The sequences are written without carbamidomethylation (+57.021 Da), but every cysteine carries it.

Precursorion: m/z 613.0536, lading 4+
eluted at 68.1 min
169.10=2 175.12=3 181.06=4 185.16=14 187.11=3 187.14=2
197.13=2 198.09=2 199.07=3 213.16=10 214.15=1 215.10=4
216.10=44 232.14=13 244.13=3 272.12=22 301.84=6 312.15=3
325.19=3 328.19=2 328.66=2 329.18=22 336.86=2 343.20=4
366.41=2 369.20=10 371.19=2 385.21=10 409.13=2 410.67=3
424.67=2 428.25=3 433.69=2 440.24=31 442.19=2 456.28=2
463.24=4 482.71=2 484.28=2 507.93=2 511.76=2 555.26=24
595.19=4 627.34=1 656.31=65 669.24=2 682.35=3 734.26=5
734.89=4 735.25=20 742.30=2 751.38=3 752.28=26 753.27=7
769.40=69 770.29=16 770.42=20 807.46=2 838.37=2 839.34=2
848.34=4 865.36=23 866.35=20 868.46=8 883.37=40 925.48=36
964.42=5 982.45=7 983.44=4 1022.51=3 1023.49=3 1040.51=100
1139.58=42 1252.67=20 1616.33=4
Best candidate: QCHGEGTLVSQLVDGVLTDAHGR - 0.99
Modified residues: only the fixed ones
Calculated monoisotopic mass: 2448.1816 Da
Error: +1.5 ppm
Explained intensity: 86%
Protein match: Cell wall mannoprotein PIR1-like C-terminal domain-containing protein (SMACR_07128, A0A8S8ZYR4)
Protein positions: 63-85
Neutral mass: 2448.185 Da
Residues the ladder does not order: Q1-G6, S10-Q11
Ions assigned:
175.12 y1
232.14 y2
369.20 y3
440.24 y4
555.26 y5
656.31 y6
328.66 y6++
769.40 y7
385.21 y7++
868.46 y8
925.48 y9
463.24 y9++
1040.51 y10
1139.58 y11
1252.67 y12
669.24 b6
770.29 b7
883.37 b8
442.19 b8++
982.45 b9
751.38 y7-H2O
1022.51 y10-H2O
1023.49 y10-NH3
511.76 y10-H2O++
682.35 y13-NH3++
409.13 b3-NH3
595.19 b5-NH3
752.28 b7-H2O
753.27 b7-NH3
865.36 b8-H2O
866.35 b8-NH3
964.42 b9-H2O
482.71 b9-H2O++
169.10 internal VS-H2O
185.16 internal LV-CO
187.11 internal VS
198.09 internal SQ-H2O
213.16 internal LV
215.10 internal VD
216.10 internal SQ
272.12 internal VDG
328.19 internal LVD
329.18 internal SQL
371.19 internal VDGV
428.25 internal LVSQ

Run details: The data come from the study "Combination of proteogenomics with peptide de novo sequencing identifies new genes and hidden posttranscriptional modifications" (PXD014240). Taxonomy: Sordaria macrospora. Sample details: strain: R19027 (wild type); genotype: wild type; genome: PRJNA391581; material: mycelium; time: 7 days; medium: BMM liquid medium; method: trypsin digestion, pH 8. Digest: trypsin.